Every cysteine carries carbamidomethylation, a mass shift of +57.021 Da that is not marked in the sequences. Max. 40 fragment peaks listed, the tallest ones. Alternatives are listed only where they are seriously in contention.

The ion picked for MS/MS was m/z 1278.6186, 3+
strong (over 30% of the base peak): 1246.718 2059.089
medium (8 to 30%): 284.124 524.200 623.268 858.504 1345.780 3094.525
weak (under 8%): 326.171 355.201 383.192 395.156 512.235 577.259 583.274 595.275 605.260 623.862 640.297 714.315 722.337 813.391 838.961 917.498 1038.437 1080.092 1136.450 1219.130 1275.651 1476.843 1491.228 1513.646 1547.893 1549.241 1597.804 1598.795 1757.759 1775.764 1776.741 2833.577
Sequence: QEGPEVVDSDDLNDYVPEGVEAMVPYKGSVVEIVR
Certainty: 0.90
Formula: C167H261N41O60S
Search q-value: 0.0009
Source protein: Inosine-5'-monophosphate dehydrogenase (guaB, A0A060HU17)
Taxon: Nitrososphaera viennensis
Marked peaks: y8 (858.504), y11 (1246.718), y11++ (623.862), y12 (1345.780), y13 (1476.843), y15++ (838.961), y19 (2059.089), y23++ (1275.651), y29++ (1597.804), b6 (640.297), b14 (1513.646), b16 (1775.764), b4-NH3 (395.156), b5-NH3 (524.200), b6-NH3 (623.268), b7-NH3 (722.337), b10-H2O (1038.437), b16-H2O (1757.759), internal EGP (284.124), internal PEV (326.171), internal GPEV (383.192), internal PEGVE (512.235), internal PEGVEA (583.274)

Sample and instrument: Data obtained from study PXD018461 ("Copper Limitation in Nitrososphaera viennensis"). Source organism: Nitrososphaera viennensis EN76. Conditions of this sample: strain: EN76; material: cells; treatment: copper limitation (TETA chelator); time: 13 days; extract: TRIzol protein extract. The protein sample was treated with trypsin for digestion. Analysis was carried out on Q Exactive Plus. Note that fragments of known charge are reported as if singly charged.